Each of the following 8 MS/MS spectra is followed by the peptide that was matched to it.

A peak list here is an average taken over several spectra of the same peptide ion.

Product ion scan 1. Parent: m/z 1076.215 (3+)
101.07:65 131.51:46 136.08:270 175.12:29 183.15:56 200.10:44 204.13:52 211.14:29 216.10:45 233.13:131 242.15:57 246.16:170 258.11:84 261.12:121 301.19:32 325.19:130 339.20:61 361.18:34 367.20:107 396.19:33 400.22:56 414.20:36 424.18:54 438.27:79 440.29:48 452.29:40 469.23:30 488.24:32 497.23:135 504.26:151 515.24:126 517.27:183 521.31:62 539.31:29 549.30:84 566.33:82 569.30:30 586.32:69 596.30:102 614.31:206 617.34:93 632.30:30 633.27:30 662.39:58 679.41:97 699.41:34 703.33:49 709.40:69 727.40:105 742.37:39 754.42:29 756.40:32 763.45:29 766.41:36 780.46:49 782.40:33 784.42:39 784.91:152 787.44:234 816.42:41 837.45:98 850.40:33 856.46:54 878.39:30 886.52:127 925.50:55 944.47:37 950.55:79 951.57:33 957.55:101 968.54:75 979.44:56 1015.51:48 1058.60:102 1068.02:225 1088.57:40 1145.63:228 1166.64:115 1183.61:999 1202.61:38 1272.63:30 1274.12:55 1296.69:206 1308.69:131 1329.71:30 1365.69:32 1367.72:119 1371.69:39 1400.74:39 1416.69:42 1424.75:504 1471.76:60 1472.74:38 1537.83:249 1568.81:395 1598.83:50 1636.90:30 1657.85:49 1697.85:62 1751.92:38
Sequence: IGAPLNITGLTDYAQ[+0.9840]EPYYSTAVGLLHYGK
Reliability: very strong
Assignments: 204.13: y2 +GK, 367.20: y3 +Y, 504.26: y4 +H, 617.34: y5 +L, 787.44: y7 +GL, 886.52: y8 +V, 957.55: y9 +A, 1058.60: y10 +T, 1145.63: y11 +S, 1308.69: y12 +Y, 1471.76: y13 +Y, 1568.81: y14 +P, 784.91: y14++, 1697.85: y15 +E, 242.15: b3 +IGA, 339.20: b4 +P, 452.29: b5 +L, 566.33: b6 +N, 679.41: b7 +I, 780.46: b8 +T, 1166.64: b12, 1329.71: b13 +Y, 1400.74: b14 +A, 549.30: b6-NH3, 662.39: b7-NH3, 325.19: int PLN, 424.18: int PYY, 438.27: int PLNI, 539.31: int PLNIT, 136.08: imm. Y

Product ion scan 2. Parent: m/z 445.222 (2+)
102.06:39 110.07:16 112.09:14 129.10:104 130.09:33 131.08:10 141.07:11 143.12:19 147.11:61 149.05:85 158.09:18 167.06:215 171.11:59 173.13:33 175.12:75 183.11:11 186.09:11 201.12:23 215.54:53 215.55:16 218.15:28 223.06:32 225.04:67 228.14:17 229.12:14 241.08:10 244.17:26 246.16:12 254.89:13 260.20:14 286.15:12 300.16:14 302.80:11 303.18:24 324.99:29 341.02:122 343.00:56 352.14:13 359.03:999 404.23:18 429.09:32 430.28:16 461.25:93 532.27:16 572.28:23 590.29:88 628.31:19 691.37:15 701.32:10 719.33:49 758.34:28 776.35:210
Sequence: LGEEGTGAR
Reliability: very strong
Assignments: 175.12: y1 +R, 246.16: y2 +A, 303.18: y3 +G, 404.23: y4 +T, 461.25: y5 +G, 590.29: y6 +E, 719.33: y7 +E, 776.35: y8 +G, 171.11: b2 +LG, 300.16: b3 +E, 158.09: y1-NH3, 286.15: y3-NH3, 572.28: y6-H2O, 701.32: y7-H2O, 758.34: y8-H2O, 143.12: a2, 102.06: imm. E, 112.09: imm. R-NH3

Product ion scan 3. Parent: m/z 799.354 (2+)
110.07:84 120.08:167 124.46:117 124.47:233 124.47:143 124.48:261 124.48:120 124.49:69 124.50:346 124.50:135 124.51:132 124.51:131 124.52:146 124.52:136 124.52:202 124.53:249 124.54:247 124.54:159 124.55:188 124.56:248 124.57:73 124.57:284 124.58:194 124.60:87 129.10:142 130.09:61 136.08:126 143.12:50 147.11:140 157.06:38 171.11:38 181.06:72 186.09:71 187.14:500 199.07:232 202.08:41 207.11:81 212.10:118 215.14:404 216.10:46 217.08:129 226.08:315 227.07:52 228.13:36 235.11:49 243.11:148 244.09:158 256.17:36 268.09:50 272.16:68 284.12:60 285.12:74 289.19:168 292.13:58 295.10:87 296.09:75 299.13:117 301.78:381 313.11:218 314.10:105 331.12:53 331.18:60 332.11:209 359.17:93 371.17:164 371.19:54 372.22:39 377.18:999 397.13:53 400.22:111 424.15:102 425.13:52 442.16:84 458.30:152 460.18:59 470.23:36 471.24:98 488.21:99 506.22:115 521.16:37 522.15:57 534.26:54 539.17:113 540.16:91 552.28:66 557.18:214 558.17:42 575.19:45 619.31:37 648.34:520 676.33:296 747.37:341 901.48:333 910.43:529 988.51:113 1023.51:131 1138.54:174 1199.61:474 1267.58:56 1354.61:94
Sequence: ENSEDIYAGIEWK[+43.9898]
Reliability: very strong
Assignments: 377.18: y2 +WK[+43.9898], 506.22: y3 +E, 619.31: y4 +I, 676.33: y5 +G, 747.37: y6 +A, 910.43: y7 +Y, 1023.51: y8 +I, 1138.54: y9 +D, 1267.58: y10 +E, 1354.61: y11 +S, 244.09: b2 +EN, 331.12: b3 +S, 575.19: b5 +ED, 359.17: y2-H2O, 488.21: y3-H2O, 226.08: b2-H2O, 227.07: b2-NH3, 313.11: b3-H2O, 314.10: b3-NH3, 442.16: b4-H2O, 557.18: b5-H2O, 216.10: a2, 292.13: int YAG, 332.11: int SED, 371.19: int AGIE, 136.08: imm. Y

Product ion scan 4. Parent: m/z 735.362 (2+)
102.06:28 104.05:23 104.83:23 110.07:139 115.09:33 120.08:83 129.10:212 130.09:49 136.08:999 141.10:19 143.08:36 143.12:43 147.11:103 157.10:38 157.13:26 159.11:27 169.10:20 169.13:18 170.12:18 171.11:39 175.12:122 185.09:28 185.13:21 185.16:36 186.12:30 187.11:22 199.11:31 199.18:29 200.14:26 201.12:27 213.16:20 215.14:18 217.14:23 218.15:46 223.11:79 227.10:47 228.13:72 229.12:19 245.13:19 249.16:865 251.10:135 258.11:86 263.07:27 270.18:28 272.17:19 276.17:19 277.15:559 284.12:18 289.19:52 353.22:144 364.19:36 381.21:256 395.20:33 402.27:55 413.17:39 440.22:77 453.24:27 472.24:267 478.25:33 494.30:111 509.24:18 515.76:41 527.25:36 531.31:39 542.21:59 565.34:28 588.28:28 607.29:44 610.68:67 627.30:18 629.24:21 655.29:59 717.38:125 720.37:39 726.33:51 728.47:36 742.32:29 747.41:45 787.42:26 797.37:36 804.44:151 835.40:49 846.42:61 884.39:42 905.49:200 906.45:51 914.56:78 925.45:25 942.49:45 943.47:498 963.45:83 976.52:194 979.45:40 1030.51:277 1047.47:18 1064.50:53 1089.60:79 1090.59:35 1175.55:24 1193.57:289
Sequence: YLYSPEGQ[+0.9840]EIAAK
Reliability: very strong
Assignments: 147.11: y1 +K, 218.15: y2 +A, 289.19: y3 +A, 402.27: y4 +I, 531.31: y5 +E, 717.38: y7 +GQ[+0.9840], 846.42: y8 +E, 943.47: y9 +P, 472.24: y9++, 1030.51: y10 +S, 515.76: y10++, 1193.57: y11 +Y, 277.15: b2 +YL, 440.22: b3 +Y, 527.25: b4 +S, 129.10: y1-H2O, 130.09: y1-NH3, 200.14: y2-H2O, 201.12: y2-NH3, 588.28: y11-H2O++, 509.24: b4-H2O, 249.16: a2, 115.09: int AA-CO, 143.08: int AA, 157.10: int SP-CO, 157.13: int IA-CO, 185.09: int SP, 185.13: int IA, 199.11: int PE-CO, 223.11: int YS-CO, 227.10: int PE, 251.10: int YS, 284.12: int PEG, 364.19: int LYS, 413.17: int PEGQ[+0.9840], 542.21: int PEGQ[+0.9840]E, 655.29: int PEGQ[+0.9840]EI, 102.06: imm. E, 136.08: imm. Y

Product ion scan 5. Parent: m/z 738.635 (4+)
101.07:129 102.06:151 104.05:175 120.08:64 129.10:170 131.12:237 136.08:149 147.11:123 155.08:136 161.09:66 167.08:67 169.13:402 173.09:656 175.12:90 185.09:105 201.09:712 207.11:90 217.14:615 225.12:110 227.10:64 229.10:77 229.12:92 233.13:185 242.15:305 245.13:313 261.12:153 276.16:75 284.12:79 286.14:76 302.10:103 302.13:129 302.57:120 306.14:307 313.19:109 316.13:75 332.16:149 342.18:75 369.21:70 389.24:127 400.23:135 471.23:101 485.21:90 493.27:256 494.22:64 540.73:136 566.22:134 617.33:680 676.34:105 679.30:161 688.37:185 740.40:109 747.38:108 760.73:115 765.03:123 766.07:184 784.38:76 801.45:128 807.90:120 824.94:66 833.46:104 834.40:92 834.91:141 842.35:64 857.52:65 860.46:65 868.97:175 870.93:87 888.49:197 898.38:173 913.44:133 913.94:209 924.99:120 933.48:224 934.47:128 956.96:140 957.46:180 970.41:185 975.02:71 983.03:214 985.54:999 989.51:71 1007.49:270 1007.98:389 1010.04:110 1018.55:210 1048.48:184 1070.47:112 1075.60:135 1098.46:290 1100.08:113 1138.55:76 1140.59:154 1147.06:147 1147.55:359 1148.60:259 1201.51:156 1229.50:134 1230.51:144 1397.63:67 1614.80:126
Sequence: LQAYALPKSHDIPQNKVDWAFEPQR
Reliability: strong
Assignments: 175.12: y1 +R, 400.23: y3 +PQ, 676.34: y5 +FE, 747.38: y6 +A, 1048.48: y8 +DW, 1147.55: y9 +V, 1614.80: y13, 807.90: y13++, 242.15: b2 +LQ, 313.19: b3 +A, 1010.04: b18++, 913.44: y15-NH3++, 225.12: b2-NH3, 740.40: b7-NH3, 101.07: imm. Q, 102.06: imm. E, 120.08: imm. F, 136.08: imm. Y, 913.94: y15-NH3++ 13C

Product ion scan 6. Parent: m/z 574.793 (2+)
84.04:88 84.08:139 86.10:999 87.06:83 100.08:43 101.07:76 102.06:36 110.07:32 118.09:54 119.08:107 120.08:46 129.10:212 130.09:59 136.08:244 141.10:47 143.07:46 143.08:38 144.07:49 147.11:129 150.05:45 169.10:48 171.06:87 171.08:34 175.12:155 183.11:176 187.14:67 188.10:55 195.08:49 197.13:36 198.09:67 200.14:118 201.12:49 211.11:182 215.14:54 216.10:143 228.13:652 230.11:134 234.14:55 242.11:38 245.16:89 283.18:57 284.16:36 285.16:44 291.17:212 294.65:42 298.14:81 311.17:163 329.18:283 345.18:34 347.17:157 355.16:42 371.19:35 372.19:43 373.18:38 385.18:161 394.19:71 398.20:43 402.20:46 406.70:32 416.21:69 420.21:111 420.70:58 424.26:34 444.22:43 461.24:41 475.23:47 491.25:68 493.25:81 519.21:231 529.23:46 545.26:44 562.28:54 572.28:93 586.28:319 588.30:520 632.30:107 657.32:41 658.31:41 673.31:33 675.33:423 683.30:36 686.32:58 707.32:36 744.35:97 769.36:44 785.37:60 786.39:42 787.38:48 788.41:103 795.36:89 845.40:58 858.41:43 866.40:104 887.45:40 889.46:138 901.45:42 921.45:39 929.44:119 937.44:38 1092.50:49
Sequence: LNTL[+31.9898]SPAEGSK
Reliability: very strong
Assignments: 147.11: y1 +K, 234.14: y2 +S, 291.17: y3 +G, 420.21: y4 +E, 491.25: y5 +A, 588.30: y6 +P, 294.65: y6++, 675.33: y7 +S, 921.45: y9 +TL[+31.9898], 228.13: b2 +LN, 329.18: b3 +T, 129.10: y1-H2O, 130.09: y1-NH3, 402.20: y4-H2O, 657.32: y7-H2O, 658.31: y7-NH3, 211.11: b2-NH3, 311.17: b3-H2O, 200.14: a2, 141.10: int PA-CO, 169.10: int PA, 188.10: int NT-CO, 198.09: int NT-H2O, 216.10: int NT, 298.14: int PAE, 355.16: int PAEG, 84.04: imm. E-H2O, 84.08: imm. K-NH3, 86.10: imm. L/I, 87.06: imm. N, 102.06: imm. E

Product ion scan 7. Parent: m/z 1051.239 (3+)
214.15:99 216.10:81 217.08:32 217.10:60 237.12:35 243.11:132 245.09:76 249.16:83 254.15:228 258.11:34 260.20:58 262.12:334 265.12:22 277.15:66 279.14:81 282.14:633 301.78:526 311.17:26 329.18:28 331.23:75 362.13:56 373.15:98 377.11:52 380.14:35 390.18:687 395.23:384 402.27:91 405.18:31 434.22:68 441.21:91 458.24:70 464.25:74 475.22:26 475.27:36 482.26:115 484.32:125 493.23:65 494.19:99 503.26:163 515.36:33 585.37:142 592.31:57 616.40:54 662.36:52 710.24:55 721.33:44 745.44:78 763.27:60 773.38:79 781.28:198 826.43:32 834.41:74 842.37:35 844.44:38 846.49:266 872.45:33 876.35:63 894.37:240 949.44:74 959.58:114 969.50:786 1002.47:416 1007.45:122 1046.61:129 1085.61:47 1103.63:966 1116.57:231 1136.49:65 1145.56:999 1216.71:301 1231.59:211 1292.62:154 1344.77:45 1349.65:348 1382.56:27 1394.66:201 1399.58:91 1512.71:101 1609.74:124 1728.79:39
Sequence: EGIEKGIANS[+79.9663]ILIKFNQIGSLTETLAAIK
Reliability: strong
Assignments: 260.20: y2 +IK, 331.23: y3 +A, 402.27: y4 +A, 515.36: y5 +L, 616.40: y6 +T, 745.44: y7 +E, 846.49: y8 +T, 959.58: y9 +L, 1046.61: y10 +S, 1103.63: y11 +G, 1216.71: y12 +I, 1344.77: y13 +Q, 1085.61: y11-H2O, 282.14: b3-H2O, 390.18: int FNQ, 503.26: int FNQI

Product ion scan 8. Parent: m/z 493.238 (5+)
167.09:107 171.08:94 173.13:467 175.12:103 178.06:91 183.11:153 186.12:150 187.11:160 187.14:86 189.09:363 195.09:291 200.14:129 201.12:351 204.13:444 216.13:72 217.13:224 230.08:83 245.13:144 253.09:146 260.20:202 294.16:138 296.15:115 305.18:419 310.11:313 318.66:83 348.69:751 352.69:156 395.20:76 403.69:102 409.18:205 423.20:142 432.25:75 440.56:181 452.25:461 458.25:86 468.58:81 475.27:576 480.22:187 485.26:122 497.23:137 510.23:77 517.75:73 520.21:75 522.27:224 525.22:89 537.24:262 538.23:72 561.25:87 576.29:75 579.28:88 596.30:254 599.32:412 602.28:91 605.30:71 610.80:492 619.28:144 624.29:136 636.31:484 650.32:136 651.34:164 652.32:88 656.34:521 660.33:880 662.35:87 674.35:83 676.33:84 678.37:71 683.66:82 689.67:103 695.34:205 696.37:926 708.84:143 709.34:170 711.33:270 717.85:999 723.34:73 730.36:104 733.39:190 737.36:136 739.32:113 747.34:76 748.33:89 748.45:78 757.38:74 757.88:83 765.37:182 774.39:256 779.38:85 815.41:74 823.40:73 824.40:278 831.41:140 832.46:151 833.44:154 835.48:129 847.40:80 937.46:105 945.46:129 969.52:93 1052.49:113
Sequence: STVGHDLNLDVC[+57.0215]SKCHPFFTGK
Reliability: very strong
Assignments: 204.13: y2 +GK, 305.18: y3 +T, 452.25: y4 +F, 599.32: y5 +F, 696.37: y6 +P, 348.69: y6++, 833.44: y7 +H, 189.09: b2 +ST, 824.40: b8, 576.29: b11++ +LDV, 186.12: y2-H2O, 187.11: y2-NH3, 678.37: y6-H2O, 171.08: b2-H2O, 403.69: b8-H2O++, 517.75: b10-H2O++, 294.16: int VGH, 310.11: int GHD, 395.20: int TVGH, 409.18: int VGHD, 423.20: int GHDL, 480.22: int HDLN

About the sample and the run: The sample analysed here came from Escherichia coli. Fragmentation method: HCD.